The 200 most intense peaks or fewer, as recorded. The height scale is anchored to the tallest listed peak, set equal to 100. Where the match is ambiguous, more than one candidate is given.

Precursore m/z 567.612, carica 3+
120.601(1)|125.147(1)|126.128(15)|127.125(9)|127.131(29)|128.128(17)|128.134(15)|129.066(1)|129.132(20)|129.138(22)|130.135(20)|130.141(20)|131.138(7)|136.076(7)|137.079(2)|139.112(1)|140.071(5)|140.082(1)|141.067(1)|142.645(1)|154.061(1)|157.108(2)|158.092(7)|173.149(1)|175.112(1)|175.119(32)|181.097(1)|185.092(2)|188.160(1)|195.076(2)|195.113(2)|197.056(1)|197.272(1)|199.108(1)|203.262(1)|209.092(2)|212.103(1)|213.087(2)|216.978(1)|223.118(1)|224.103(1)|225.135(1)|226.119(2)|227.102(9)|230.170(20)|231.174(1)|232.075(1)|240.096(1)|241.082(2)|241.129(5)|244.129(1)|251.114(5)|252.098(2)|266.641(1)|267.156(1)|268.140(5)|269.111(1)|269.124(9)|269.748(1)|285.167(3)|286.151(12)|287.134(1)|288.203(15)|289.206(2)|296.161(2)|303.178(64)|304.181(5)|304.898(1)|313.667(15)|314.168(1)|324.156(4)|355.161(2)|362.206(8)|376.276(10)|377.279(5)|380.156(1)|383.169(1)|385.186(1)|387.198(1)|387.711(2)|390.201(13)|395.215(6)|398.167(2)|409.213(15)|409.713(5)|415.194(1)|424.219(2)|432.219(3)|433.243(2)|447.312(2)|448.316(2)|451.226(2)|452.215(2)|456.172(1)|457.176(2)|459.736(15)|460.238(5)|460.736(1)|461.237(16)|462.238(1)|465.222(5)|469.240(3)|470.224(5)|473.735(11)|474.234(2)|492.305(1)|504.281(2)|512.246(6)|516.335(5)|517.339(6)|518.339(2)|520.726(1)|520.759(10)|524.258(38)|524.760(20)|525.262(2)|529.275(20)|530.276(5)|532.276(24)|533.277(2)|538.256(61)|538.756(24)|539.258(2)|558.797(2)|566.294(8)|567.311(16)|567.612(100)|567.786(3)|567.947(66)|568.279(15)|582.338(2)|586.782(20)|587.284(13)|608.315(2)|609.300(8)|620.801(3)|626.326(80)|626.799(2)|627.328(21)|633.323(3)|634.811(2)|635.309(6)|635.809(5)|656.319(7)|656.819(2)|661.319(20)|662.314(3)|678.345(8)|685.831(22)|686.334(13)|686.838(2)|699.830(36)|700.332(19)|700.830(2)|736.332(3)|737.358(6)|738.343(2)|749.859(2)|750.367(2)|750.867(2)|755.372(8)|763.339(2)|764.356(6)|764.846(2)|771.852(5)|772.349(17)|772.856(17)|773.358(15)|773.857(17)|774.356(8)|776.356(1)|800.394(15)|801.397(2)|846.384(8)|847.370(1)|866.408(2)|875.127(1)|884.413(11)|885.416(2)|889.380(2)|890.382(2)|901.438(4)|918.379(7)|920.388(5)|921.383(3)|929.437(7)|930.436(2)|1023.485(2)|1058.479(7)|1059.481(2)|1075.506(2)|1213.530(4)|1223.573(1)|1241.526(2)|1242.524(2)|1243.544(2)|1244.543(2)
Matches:
1. [+229.1629]-C[+57.0215]AAEREEPPEQR, probability 0.99
Modifications: a TMT 6/10/11-plex tag on the N-terminus and carbamidomethylation on C1; Molecular formula: C66[13C]4H114N21[15N]O25S; Monoisotopic mass: 1699.8151 Da; Bonds covered: 11 of 11; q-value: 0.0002; Protein match: PITH domain-containing protein 1 (PITHD1, Q9GZP4); Taxon: Homo sapiens; Order taken from the database: none
What each peak is:
175.12,y1
303.18,y2
432.22,y3
529.28,y4
626.33,y5
313.67,y5^2+
755.37,y6
884.41,y7
520.76,y8^2+
620.80,y10^2+
656.32,y11^2+
390.20,b1
461.24,b2
532.28,b3
661.32,b4
409.21,b5^2+
473.74,b6^2+
1075.51,b7
538.26,b7^2+
586.78,b8^2+
635.31,b9^2+
699.83,b10^2+
157.11,y1-H2O
158.09,y1-NH3
285.17,y2-H2O
286.15,y2-NH3
415.19,y3-NH3
512.25,y4-NH3
608.32,y5-H2O
609.30,y5-NH3
737.36,y6-H2O
738.34,y6-NH3
866.41,y7-H2O
1023.49,y8-NH3
1223.57,y10-NH3
800.39,b5-NH3
929.44,b6-NH3
465.22,b6-NH3^2+
1058.48,b7-NH3
626.80,b9-NH3^2+
362.21,a1
433.24,a2
504.28,a3
633.32,a4
567.61,prec^3+
195.11,int PP
199.11,int EP-CO
209.09,int EP-H2O
227.10,int EP
324.16,int EPP
355.16,int PEQ
452.22,int PPEQ
230.17,whole tag
126.13,reporter ion
127.13,reporter ion
127.13,reporter ion
128.13,reporter ion
128.13,reporter ion
129.13,reporter ion
129.14,reporter ion
130.14,reporter ion
130.14,reporter ion
131.14,reporter ion
231.17,whole tag 13C
304.18,y2 13C
314.17,y5^2+ 13C
409.71,b5^2+ 13C
462.24,b2 13C
474.23,b6^2+ 13C
530.28,y4 13C
533.28,b3 13C
538.76,b7^2+ 13C
539.26,b7^2+ 13C2
567.95,prec^3+ 13C
568.28,prec^3+ 13C2
587.28,b8^2+ 13C
627.33,y5 13C
635.81,b9^2+ 13C
656.82,y11^2+ 13C
700.33,b10^2+ 13C
700.83,b10^2+ 13C2
801.40,b5-NH3 13C
885.42,y7 13C
930.44,b6-NH3 13C
1059.48,b7-NH3 13C

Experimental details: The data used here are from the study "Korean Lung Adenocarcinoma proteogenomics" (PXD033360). Organism(s): Homo sapiens. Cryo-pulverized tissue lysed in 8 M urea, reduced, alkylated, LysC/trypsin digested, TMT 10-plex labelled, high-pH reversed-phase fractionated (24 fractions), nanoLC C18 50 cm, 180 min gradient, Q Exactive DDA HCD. Recorded for this sample: material: lung tissue; clinical group: never-smoker lung adenocarcinoma without EGFR or ALK alteration; extract: tryptic peptides, high-pH reversed-phase fraction, global proteome; fraction: 21. The protease used was trypsin. Fragmentation by HCD; spectra measured on Q Exactive.